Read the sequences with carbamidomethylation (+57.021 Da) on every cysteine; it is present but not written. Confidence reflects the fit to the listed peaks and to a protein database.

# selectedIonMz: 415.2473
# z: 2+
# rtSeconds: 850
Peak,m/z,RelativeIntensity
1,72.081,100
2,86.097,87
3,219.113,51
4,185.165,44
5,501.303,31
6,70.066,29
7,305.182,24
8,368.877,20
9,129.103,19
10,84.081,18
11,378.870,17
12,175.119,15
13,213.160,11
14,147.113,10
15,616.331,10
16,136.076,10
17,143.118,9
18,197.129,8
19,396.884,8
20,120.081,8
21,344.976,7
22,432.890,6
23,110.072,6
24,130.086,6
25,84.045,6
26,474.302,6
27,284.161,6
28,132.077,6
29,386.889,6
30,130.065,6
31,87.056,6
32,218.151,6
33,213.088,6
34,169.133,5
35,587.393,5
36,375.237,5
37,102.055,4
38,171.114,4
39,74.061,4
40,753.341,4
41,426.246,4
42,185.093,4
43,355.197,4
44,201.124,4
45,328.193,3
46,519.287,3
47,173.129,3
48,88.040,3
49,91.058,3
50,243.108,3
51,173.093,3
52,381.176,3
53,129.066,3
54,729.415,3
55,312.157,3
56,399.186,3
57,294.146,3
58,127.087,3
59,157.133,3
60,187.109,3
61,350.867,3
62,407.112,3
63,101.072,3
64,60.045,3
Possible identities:
#1 VLDPVSAK picked at isotope +1 (confidence 90%)
#2 NQLVISR (confidence 10%)
Monoisotopic mass: 827.4753 Da
Matched intensity: 63%
Precursor neutral mass: 828.480 Da (M+1 peak)
Interpreted peaks (first sequence): 147.113 -> y1, 218.151 -> y2, 305.182 -> y3, 501.303 -> y5, 616.331 -> y6, 729.415 -> y7, 213.160 -> b2, 129.103 -> y1-H2O, 130.086 -> y1-NH3, 201.124 -> y2-NH3, 185.165 -> a2, 169.133 -> int. PV-CO, 185.093 -> int. DP-CO, 187.109 -> int. VS, 197.129 -> int. PV, 213.088 -> int. DP, 284.161 -> int. PVS, 312.157 -> int. DPV, 355.197 -> int. PVSA, 399.186 -> int. DPVS, 60.045 -> immonium S, 70.066 -> immonium P, 72.081 -> immonium V, 84.081 -> immonium K-NH3, 86.097 -> immonium L/I, 88.040 -> immonium D

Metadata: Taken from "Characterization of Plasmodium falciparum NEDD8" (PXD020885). Species sampled: Saccharomyces cerevisiae. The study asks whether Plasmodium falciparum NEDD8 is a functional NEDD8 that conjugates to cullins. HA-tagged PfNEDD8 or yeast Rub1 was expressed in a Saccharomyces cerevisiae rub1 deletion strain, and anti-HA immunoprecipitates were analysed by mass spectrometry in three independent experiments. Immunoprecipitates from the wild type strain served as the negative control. Conditions of this sample: strain: BY4741; material: anti-HA immunoprecipitate of cell lysate; genotype: rub1 deletion expressing HA-tagged yeast Rub1; treatment: anti-HA immunoprecipitation; medium: YPD; extract: in-gel tryptic digest. The digesting enzyme was trypsin. MS instrument: Q Exactive HF | fragmentation: HCD.